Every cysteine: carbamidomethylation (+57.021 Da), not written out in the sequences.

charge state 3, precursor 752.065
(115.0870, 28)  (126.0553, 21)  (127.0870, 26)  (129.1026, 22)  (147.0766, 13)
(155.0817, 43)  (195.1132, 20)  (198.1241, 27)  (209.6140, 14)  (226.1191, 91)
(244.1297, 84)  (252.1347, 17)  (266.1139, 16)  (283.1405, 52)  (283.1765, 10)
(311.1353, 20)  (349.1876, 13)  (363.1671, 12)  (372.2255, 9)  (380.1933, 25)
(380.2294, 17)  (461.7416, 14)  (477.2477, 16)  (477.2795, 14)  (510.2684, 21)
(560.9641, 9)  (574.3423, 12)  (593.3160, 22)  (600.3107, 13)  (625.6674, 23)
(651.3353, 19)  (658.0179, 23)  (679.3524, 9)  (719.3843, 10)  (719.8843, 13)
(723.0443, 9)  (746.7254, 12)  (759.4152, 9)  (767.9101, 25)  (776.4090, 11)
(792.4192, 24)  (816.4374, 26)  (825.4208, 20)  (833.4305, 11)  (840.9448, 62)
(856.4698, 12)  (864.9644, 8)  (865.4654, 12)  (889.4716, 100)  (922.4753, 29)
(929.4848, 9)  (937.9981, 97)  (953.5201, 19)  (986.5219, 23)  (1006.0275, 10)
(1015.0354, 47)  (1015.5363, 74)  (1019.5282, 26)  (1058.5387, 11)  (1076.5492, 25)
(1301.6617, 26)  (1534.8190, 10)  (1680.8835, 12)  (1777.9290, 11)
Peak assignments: y1 +Q at 147.0766 | y2 +P at 244.1297 | y3 +K at 372.2255 | y6 +GGN at 600.3107 | y9 +PPQ at 922.4753 | y9++ at 461.7416 | y10 +P at 1019.5282 | y10++ at 510.2684 | y11 +G at 1076.5492 | y13 +PQ at 1301.6617 | y13++ at 651.3353 | y16++ +PGK at 792.4192 | y17 +P at 1680.8835 | y17++ at 840.9448 | y18 +P at 1777.9290 | y18++ at 889.4716 | y19++ +P at 937.9981 | y20++ +P at 986.5219 | y20+++ at 658.0179 | y21++ +G at 1015.0354 | b2 +PQ at 226.1191 | b3 +G at 283.1405 | b4 +P at 380.1933 | b5 +P at 477.2477 | b9 at 825.4208 | b10 +K at 953.5201 | b21++ at 1006.0275 | y19-NH3++ at 929.4848 | b3-NH3 at 266.1139 | b4-NH3 at 363.1671 | a2 at 198.1241 | internal-GP-CO at 127.0870 | internal-GP at 155.0817 | internal-PP at 195.1132 | internal-GPP at 252.1347 | internal-PGK at 283.1765 | internal-GPPP at 349.1876 | internal-PPGK at 380.2294 | internal-PPPGK at 477.2795 | y21++ isotope at 1015.5363
Match: PQGPPPPPGKPQGPPPQGGNKPQ (prob. 99%)
Formula: C101H156N30O29
Neutral mass: 2253.173 Da
Order not shown by the fragments: P1-Q2, P8-G9, P11-Q12, P15-Q17, G18-N20

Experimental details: Sample species: Homo sapiens. Sample details: material: stimulated saliva; extract: LysC and trypsin digest; method: nano-LC C18 reversed phase, Q Exactive HF, top12 DDA HCD. Which fragmentation method? HCD.